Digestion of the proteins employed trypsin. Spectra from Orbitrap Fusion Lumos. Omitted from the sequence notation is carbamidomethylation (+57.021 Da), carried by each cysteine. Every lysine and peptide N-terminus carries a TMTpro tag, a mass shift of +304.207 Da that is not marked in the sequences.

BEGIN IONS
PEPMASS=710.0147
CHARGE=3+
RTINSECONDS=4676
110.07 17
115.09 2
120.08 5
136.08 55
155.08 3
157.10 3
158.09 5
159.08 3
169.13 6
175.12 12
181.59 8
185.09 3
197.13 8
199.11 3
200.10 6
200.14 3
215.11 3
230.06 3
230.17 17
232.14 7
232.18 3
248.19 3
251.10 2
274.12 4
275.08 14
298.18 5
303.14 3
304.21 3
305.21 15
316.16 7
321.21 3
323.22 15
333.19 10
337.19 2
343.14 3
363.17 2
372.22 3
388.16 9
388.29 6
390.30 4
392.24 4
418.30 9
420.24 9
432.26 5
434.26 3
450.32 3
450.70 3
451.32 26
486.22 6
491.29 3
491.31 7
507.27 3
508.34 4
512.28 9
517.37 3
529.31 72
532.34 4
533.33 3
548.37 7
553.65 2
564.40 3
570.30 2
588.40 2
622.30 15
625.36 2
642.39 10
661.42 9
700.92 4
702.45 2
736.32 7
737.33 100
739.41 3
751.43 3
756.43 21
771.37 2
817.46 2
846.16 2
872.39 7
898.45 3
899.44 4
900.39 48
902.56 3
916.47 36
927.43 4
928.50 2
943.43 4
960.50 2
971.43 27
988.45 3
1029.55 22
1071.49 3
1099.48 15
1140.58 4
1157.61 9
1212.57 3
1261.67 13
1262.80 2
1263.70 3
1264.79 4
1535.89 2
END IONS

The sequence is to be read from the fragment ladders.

Charge 3+ and m/z 710.0147 put the neutral mass of the precursor at 2127.022 Da.

Start at 19.018 (water plus a proton) and follow the y series from the C-terminus:
y1 175.12: +156.10 = R
y2 232.14: +57.02 = G
y3 333.19: +101.05 = T
y4 432.26: +99.07 = V
y5 529.31: +97.05 = P
y6 642.39: +113.08 = L/I
y7 756.43: +114.04 = N
y8 916.47: +160.04 = C(+57.02)
y9 1029.55: +113.08 = L/I
y10 1157.61: +128.06 = Q
From the last y ion to the whole peptide (MH+): 970.42 = an open gap

b ions, from the N-terminus, starting at a proton (1.007):
b1 420.24: +419.23 = D with the terminal +304.21
b2 507.27: +87.03 = S
b3 622.30: +115.03 = D
b4 737.33: +115.03 = D
b5 900.39: +163.06 = Y
b6 971.43: +71.04 = A
b7 1099.48: +128.05 = Q
b8 1212.57: +113.09 = L/I

The peptide comes out as DSDDYAQLCNIPVTGR, calculated mass 2127.023 Da. Caveat: nothing in these steps tells L from I.

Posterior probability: 0.99
Peaks accounted for: b4 = 737.33, y5 = 529.31, immonium Y = 136.08, b5 = 900.39, y8 = 916.47, b6 = 971.43, y9 = 1029.55, y7 = 756.43, cleaved tag = 305.21, b7 = 1099.48, b3 = 622.30, int. CN = 275.08, y1 = 175.12, y6 = 642.39, y3 = 333.19, y10 = 1157.61, y5-NH3 = 512.28, b1 = 420.24, int. LCN = 388.16, int. PV = 197.13, y3-NH3 = 316.16, y2 = 232.14, a5 = 872.39, int. PV-CO = 169.13, int. AQ = 200.10, int. PVT = 298.18, y1-NH3 = 158.09, y4 = 432.26, y8-NH3 = 899.44, a6 = 943.43, y10-NH3 = 1140.58, a1 = 392.24, int. LC = 274.12, int. TG = 159.08, y2-NH3 = 215.11, b2 = 507.27, a7 = 1071.49, y8-H2O = 898.45, b8 = 1212.57, y7-NH3 = 739.41, y10-H2O 2+ = 570.30, int. YAQ = 363.17, y6-NH3 = 625.36